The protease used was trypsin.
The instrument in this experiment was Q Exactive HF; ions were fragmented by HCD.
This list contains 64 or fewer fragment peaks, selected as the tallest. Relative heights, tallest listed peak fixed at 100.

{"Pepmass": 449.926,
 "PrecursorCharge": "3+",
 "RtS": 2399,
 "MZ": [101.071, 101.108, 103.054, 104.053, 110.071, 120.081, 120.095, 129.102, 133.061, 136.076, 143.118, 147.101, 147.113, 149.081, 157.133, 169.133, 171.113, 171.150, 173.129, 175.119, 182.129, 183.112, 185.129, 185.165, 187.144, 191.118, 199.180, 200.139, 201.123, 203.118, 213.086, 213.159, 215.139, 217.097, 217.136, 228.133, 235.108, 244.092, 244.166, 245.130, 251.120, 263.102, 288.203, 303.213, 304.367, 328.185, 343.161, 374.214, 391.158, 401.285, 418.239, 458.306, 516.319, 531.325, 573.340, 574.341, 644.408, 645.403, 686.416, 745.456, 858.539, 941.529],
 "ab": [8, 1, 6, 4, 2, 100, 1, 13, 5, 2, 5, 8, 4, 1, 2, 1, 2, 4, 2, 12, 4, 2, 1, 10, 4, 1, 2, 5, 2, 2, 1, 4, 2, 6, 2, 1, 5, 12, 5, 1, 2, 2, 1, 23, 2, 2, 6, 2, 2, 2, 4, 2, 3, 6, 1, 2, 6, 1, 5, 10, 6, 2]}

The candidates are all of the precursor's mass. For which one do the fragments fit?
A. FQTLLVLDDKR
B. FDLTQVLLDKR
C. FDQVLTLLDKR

Result: C, FDQVLTLLDKR. Matched b and y ions per candidate: 3 for A, 6 for B and 9 for C.

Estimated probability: 99%
Ion assignments: 101.071 [Imm-Q], 101.108 [Imm-K], 120.081 [Imm-F], 175.119 [y1], 185.165 [internal-VL-CO], 187.144 [internal-LT-CO], 200.139 [internal-QV-CO], 213.159 [internal-VL], 215.139 [internal-LT], 228.133 [internal-QV], 235.108 [a2], 244.092 [internal-DQ], 263.102 [b2], 303.213 [y2], 343.161 [internal-DQV], 391.158 [b3], 418.239 [y3], 531.325 [y4], 644.408 [y5], 745.456 [y6], 858.539 [y7]